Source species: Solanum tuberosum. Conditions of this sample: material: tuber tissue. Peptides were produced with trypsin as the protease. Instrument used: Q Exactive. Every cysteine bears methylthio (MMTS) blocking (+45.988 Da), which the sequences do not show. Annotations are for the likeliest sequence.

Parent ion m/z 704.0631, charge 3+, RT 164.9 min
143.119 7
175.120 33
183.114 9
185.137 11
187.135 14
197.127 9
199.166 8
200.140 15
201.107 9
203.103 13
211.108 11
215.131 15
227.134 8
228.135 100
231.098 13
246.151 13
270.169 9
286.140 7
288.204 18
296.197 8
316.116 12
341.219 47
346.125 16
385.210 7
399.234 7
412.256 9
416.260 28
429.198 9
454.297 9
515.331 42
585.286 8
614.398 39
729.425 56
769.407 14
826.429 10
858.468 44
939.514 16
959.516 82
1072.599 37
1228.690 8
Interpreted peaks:
y1 +R	175.120
y2 +L	288.204
y3 +Q	416.260
y4 +V	515.331
y5 +V	614.398
y6 +D	729.425
y7 +E	858.468
y8 +T	959.516
y9 +I	1072.599
y11 +GV	1228.690
b2 +IN	228.135
b3 +I	341.219
b7	769.407
b9 +LG	939.514
y3-NH3	399.234
b2-NH3	211.108
a2	200.140
int TE-CO	203.103
int TE	231.098
int DLG	286.140
int AED	316.116
int TED	346.125
int DLGV	385.210
int NIIA	412.256
int IAED	429.198
Proposed peptide: INIIAEDLGVITEDVVQLR
Probability correct: 99%
Not ruled out: -
Theoretical neutral mass: 2109.1681 Da
Explained intensity: 82%
Observed mass: 2109.167 Da
Order not fixed by the main ion series: I1-N2, I4-D7